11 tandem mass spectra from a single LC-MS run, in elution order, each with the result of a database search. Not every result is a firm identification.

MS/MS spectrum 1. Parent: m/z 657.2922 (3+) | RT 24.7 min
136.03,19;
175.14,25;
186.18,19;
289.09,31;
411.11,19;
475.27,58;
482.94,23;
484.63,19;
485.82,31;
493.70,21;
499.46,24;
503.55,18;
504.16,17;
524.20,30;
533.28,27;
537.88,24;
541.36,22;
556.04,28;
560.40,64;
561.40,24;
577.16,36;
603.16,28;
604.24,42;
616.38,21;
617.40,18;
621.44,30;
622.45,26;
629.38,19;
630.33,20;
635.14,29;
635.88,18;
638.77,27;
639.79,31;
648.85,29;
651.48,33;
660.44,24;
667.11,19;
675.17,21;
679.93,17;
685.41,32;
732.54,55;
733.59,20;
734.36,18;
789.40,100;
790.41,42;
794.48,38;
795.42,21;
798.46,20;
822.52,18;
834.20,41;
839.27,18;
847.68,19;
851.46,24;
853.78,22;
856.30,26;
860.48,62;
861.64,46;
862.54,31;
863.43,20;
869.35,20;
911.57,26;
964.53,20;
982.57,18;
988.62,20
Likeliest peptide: GHNSSN(+0.98)SPSLQAGGAEGAGDR
Posterior probability: 50%
Other possibilities: GHN(+0.98)SSNSPSLQAGGAEGAGDR, probability 40%
Peaks accounted for for the first candidate: 789.40 y9 | 860.48 y10 | 475.27 y5 | 732.54 y8 | 604.24 y6 | 790.41 y9 isotope | 651.48 precursor-H2O+++ | 685.41 b7 | 556.04 b11++ | 175.14 y1 | 851.46 b9-H2O | 869.35 b9 | 988.62 y11 | 733.59 y8 isotope | 982.57 b10

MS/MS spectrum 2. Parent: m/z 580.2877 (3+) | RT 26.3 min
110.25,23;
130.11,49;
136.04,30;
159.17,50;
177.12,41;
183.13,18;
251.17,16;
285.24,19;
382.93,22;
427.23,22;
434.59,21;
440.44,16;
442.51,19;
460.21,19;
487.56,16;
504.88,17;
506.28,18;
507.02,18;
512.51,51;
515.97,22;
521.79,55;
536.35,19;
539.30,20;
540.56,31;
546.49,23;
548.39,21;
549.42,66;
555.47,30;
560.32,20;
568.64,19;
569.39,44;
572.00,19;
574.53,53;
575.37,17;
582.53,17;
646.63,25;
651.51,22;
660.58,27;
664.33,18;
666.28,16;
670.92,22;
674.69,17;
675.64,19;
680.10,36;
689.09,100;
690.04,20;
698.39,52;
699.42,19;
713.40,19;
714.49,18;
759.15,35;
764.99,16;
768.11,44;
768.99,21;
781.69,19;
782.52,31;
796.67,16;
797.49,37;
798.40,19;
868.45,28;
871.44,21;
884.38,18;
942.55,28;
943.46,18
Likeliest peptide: (+27.99)-RPASVSSSAAVEHEQR
Posterior probability: 40%
Other possibilities: RPAS(+27.99)VSSSAAVEHEQR, probability 25%
Peaks accounted for for the first candidate: 574.53 precursor-H2O+++ | 698.39 y5 | 512.51 b11-H2O++ | 569.39 y4 | 177.12 b3++ | 797.49 y6 | 868.45 y7 | 942.55 b10 | 110.25 immonium H | 871.44 b9 | 539.30 b5 | 699.42 y5 isotope | 285.24 y2-H2O or y4++ | 713.40 b7 | 798.40 y6 isotope | 943.46 b10 isotope | 440.44 b4

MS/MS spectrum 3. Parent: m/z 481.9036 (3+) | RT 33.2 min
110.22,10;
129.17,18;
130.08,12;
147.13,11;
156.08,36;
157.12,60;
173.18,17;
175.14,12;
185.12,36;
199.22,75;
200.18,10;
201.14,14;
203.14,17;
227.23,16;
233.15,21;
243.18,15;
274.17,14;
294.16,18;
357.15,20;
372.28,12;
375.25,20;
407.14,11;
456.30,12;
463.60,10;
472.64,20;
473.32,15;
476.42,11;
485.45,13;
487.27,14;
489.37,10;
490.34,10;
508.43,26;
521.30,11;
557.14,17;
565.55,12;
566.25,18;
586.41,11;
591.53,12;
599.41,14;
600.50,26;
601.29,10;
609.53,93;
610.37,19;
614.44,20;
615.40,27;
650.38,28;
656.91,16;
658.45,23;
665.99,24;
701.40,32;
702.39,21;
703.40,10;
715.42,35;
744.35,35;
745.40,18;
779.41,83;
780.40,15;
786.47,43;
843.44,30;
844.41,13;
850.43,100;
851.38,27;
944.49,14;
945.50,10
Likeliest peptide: LLSDATVEKDESH
Posterior probability: 99%
Backbone bonds with an ion: 11 of 12
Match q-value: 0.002
Peaks accounted for: 609.53 y11++ | 199.22 a2 | 156.08 y1 | 744.35 y6 | 843.44 y7 | 615.40 y5 | 508.43 y9++ | 665.99 y12++ | 745.40 y6 isotope | 227.23 b2 | 243.18 y2 | 944.49 y8 | 487.27 y4 | 844.41 y7 isotope | 372.28 y3 | 110.22 immonium H | 945.50 y8 isotope

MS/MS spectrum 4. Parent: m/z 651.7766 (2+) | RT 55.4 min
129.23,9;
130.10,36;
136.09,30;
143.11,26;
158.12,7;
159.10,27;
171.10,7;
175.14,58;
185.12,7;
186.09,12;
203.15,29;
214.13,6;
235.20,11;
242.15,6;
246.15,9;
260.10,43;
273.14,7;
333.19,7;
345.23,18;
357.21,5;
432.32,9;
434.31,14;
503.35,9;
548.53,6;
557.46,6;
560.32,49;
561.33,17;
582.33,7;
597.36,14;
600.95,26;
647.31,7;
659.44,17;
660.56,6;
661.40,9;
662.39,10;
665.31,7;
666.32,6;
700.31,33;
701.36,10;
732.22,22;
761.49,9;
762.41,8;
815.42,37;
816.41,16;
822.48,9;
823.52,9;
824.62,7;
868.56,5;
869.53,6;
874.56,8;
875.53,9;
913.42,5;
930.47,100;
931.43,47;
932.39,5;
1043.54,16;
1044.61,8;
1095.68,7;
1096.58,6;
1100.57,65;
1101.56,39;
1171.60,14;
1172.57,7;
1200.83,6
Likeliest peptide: MAGIDDCYTSAR
Posterior probability: 90%
Peaks accounted for: 930.47 y8 | 1100.57 y10 | 175.14 a2 or y1 | 931.43 y8 isotope | 260.10 b3 | 1101.56 y10 isotope | 815.42 y7 | 700.31 y6 | 136.09 immonium Y | 203.15 b2 | 345.23 a4 | 1043.54 y9 | 816.41 y7 isotope | 1171.60 y11 | 434.31 y4 | 597.36 y5 | 186.09 b2-NH3 | 701.36 y6 isotope | 246.15 y2 | 1044.61 y9 isotope | 158.12 y1-NH3 | 1172.57 y11 isotope | 185.12 b2-H2O | 333.19 y3 | 869.53 b8 | 242.15 b3-H2O | 913.42 y8-NH3

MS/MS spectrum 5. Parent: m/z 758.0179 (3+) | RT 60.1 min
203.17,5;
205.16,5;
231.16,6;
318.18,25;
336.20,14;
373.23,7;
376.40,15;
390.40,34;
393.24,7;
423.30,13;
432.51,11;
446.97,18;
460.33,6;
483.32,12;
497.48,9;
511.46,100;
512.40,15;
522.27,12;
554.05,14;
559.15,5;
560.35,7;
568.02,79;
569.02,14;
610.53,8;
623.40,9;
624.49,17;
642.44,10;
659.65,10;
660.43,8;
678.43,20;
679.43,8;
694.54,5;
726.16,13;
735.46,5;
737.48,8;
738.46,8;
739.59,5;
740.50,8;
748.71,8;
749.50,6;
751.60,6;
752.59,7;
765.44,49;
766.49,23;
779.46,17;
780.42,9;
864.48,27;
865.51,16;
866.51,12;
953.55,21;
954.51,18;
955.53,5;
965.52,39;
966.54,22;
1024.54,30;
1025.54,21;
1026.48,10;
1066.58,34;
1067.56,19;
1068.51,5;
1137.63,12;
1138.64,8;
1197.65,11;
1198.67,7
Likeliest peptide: unknown

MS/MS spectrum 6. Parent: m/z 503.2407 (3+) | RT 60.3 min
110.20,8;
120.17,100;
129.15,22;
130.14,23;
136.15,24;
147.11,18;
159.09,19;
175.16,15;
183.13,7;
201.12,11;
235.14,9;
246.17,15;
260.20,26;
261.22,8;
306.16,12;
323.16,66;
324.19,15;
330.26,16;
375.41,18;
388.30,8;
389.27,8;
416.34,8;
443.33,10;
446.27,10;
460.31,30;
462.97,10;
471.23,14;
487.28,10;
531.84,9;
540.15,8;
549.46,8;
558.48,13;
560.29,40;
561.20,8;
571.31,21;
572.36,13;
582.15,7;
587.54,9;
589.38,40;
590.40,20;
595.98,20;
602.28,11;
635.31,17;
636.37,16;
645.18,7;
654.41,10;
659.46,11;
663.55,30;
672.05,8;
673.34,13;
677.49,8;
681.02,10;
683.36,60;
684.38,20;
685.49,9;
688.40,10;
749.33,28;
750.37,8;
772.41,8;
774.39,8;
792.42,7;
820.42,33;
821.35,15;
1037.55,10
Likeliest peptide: (+27.99)-FSAHYDAVEAELK
Posterior probability: 45%
Other possibilities: FS(+27.99)AHYDAVEAELK, probability 35%
Peaks accounted for for the first candidate: 120.17 immonium F | 560.29 b10++ | 589.38 y5 | 820.42 b7 | 460.31 y4 | 749.33 b6 | 260.20 y2 | 136.15 immonium Y | 130.14 y1-NH3 | 129.15 y1-H2O | 571.31 y5-H2O | 590.40 y5 isotope | 375.41 b6++ | 147.11 y1 | 821.35 b7 isotope | 471.23 b4 | 306.16 a3 | 1037.55 y9 | 688.40 y6 | 235.14 a2 | 110.20 immonium H | 750.37 b6 isotope

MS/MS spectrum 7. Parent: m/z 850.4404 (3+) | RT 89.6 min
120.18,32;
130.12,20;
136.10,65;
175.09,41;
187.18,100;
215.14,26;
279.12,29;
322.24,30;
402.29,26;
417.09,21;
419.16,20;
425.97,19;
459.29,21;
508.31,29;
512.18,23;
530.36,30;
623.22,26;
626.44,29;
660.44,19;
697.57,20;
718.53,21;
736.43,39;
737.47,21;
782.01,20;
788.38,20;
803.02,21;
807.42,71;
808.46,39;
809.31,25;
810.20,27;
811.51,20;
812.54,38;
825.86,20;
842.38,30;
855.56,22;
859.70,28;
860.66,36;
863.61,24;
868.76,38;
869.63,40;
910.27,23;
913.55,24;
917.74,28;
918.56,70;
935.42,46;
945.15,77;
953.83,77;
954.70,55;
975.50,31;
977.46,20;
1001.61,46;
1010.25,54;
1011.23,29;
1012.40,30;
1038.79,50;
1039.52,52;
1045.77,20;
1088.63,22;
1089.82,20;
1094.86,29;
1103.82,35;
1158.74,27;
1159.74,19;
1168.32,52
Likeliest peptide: TIEDAIAVLSVAEEAADR(+0.98)HPERR
Posterior probability: 55%
Other possibilities: TIEDAIAVLSVAEEAADRHPER(+0.98)R, probability 15%; TIEDAIAVLSVAEEAADRHPERR at M+1, probability 15%
Peaks accounted for for the first candidate: 187.18 a2 | 953.83 y17++ | 918.56 y16++ | 1168.32 y21++ | 175.09 y1 | 736.43 y20+++ | 868.76 y15++ | 812.54 y14++ | 1103.82 y20++ | 530.36 b5 | 279.12 y4++ | 215.14 b2 | 512.18 b5-H2O | 459.29 b4 | 1045.77 b20++

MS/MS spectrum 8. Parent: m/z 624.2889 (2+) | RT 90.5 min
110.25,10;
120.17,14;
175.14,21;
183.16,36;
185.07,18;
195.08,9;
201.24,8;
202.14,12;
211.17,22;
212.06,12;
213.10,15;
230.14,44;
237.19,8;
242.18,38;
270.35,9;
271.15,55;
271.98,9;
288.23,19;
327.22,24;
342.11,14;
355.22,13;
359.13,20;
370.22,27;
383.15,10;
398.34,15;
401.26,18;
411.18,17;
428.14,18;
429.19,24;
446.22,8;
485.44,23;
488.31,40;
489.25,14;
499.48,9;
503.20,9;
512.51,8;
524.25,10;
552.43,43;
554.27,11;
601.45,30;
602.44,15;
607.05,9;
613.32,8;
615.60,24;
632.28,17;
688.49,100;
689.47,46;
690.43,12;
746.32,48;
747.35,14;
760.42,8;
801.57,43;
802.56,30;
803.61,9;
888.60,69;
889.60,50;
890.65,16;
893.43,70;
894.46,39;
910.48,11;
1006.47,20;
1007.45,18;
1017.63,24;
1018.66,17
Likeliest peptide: SGPLFNFDVHD
Posterior probability: 99%
Backbone bonds with an ion: 7 of 10
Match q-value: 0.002
Peaks accounted for: 893.43 y7 | 271.15 y2 | 746.32 y6 | 552.43 y9++ | 894.46 y7 isotope | 242.18 b3 | 370.22 y3 | 327.22 a4 | 615.60 precursor-H2O++ | 1006.47 y8 | 632.28 y5 | 120.17 immonium F | 747.35 y6 isotope | 355.22 b4 | 110.25 immonium H

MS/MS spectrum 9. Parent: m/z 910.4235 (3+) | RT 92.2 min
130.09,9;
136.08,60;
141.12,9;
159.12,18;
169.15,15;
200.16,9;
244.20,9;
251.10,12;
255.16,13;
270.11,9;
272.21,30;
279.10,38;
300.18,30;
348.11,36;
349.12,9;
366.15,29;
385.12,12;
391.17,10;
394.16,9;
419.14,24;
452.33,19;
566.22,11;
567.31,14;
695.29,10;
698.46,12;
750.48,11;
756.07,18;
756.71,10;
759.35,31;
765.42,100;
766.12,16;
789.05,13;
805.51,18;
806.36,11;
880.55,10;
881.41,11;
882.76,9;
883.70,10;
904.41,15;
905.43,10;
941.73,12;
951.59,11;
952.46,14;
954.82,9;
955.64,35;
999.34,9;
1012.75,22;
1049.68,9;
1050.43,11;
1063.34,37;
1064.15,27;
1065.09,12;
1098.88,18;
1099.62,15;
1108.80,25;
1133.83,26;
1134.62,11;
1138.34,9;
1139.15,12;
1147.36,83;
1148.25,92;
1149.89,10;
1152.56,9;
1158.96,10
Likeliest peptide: YDSAPATDGSGT(+27.99)ALGWTVAWKNNYR
Posterior probability: 40%
Other possibilities: YDSAPATDGS(+27.99)GTALGWTVAWKNNYR, probability 30%; YDSAPATDGSGTALGWT(+27.99)VAWKNNYR, probability 15%
Peaks accounted for for the first candidate: 765.42 y21+++ | 1147.36 y21++ | 136.08 immonium Y | 279.10 b2 | 1063.34 y19++ | 348.11 b3-H2O or y5++ | 366.15 b3 | 419.14 b4-H2O | 1012.75 y18++ | 452.33 y3 | 1098.88 y20++ | 159.12 immonium W | 789.05 y22+++ | 251.10 a2 | 1050.43 y8 | 566.22 y4 | 951.59 y7 | 880.55 y6

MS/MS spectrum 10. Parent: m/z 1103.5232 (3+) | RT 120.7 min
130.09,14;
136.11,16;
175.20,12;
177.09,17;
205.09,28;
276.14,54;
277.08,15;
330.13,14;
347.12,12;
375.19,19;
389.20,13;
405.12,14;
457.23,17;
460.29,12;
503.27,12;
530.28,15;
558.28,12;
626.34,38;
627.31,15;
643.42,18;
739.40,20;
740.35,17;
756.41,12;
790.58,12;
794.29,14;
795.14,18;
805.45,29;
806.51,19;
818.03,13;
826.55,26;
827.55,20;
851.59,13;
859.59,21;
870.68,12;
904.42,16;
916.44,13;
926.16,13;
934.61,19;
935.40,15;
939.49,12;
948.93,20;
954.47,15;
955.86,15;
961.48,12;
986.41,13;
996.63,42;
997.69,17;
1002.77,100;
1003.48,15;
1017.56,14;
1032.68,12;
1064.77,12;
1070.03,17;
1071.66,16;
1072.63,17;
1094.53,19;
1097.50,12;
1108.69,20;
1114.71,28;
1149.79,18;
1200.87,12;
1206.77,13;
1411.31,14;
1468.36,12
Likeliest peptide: GFAVLEYETAEMAEEAQQQADGLSLGGSHLR at M+1
Posterior probability: 65%
Other possibilities: GFAVLEYETAEMAEEAQQ(+0.98)QADGLSLGGSHLR, probability 10%; GFAVLEYETAEMAEEAQQQ(+0.98)ADGLSLGGSHLR, probability 10%; GFAVLEYETAEMAEEAQ(+0.98)QQADGLSLGGSHLR, probability 5%
Peaks accounted for for the first candidate: 276.14 b3 | 996.63 y10 | 626.34 y6 | 205.09 b2 | 826.55 y8 | 739.40 y7 | 948.93 y18++ | 1094.53 y11-NH3 | 375.19 b4 | 1149.79 y22++ | 177.09 a2 | 997.69 y10 isotope | 136.11 immonium Y | 627.31 y6 isotope | 460.29 a5 | 1097.50 precursor-H2O+++ | 939.49 y9 | 175.20 y1

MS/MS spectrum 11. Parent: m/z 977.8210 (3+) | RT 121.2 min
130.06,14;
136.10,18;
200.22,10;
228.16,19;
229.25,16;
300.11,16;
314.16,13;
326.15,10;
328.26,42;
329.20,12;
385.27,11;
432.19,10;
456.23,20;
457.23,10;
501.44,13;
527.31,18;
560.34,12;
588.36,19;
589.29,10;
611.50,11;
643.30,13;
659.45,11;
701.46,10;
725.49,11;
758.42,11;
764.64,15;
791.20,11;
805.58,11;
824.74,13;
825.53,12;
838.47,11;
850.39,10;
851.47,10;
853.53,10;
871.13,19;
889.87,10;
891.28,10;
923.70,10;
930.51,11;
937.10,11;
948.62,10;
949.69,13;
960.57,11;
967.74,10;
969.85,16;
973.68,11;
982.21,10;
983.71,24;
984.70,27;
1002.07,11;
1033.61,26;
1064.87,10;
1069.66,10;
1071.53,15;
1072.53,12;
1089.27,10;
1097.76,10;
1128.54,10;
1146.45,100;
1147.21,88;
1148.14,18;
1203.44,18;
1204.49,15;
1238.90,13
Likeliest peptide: (+27.99)-SLVQANPEVAMDSIIHMTQHISPTQR
Posterior probability: 30%
Other possibilities: S(+27.99)LVQANPEVAMDSIIHMTQHISPTQR, probability 5%
Peaks accounted for for the first candidate: 1146.45 y20++ | 328.26 b3 | 983.71 y17++ or b18++ | 456.23 b4 | 588.36 y5 | 1203.44 y21++ | 527.31 b5 | 1238.90 y22++ | 501.44 y4 | 838.47 y7 | 1097.76 y19++ | 701.46 y6 | 589.29 y5 isotope | 850.39 b8-NH3

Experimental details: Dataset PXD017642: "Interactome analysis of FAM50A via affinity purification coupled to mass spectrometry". Species: Homo sapiens. The study asks which proteins interact with FAM50A, a protein with missense variants in an X-linked intellectual disability syndrome, to test a role in the spliceosome. Strep/FLAG-tagged FAM50A was affinity purified from HEK-293T cells and compared with control purifications from untagged parental cells, in two independent replicate experiments. Conditions of this sample: strain: HEK-293T/17; material: cells, whole-cell extract; extract: streptavidin affinity purification, on-bead tryptic digest. The protein sample was treated with trypsin for digestion. Precursors were fragmented using HCD; instrument: Orbitrap Fusion. Fragment m/z values are accurate only to about 0.5.